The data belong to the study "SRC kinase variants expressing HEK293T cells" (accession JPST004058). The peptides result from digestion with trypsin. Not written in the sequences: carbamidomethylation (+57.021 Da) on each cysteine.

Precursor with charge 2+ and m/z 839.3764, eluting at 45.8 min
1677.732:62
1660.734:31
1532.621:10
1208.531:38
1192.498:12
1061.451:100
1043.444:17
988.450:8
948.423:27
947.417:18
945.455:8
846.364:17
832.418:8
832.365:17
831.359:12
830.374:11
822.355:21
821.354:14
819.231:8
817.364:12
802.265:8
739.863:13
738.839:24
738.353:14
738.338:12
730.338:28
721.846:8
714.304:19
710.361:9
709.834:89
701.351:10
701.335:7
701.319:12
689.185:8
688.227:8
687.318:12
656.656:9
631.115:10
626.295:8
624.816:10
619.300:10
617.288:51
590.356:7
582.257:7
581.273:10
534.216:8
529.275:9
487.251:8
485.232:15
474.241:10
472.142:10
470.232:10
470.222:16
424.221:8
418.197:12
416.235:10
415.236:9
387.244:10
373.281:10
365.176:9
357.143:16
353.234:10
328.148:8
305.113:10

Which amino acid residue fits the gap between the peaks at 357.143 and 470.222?
The separation is 113.079, consistent with leucine or isoleucine (L/I) at residue mass 113.084.

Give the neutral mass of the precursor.
1676.738 Da, i.e. (m/z − 1.00728) × 2.

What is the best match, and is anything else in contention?
DSGPLFNTDY(ph)DILK
Estimated probability: 0.99

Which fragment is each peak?
b4 357.143
y3 373.281
GPLF internal 415.236
b5 470.222
b6 617.288
y11-NH3^2 701.319
y11^2 709.834
b7-NH3 714.304
y12^2 738.338
prec-H2O^2 830.374
y6 846.364
b9 947.417
y8-H2O 1043.444
y8 1061.451
y9 1208.531
prec 1677.732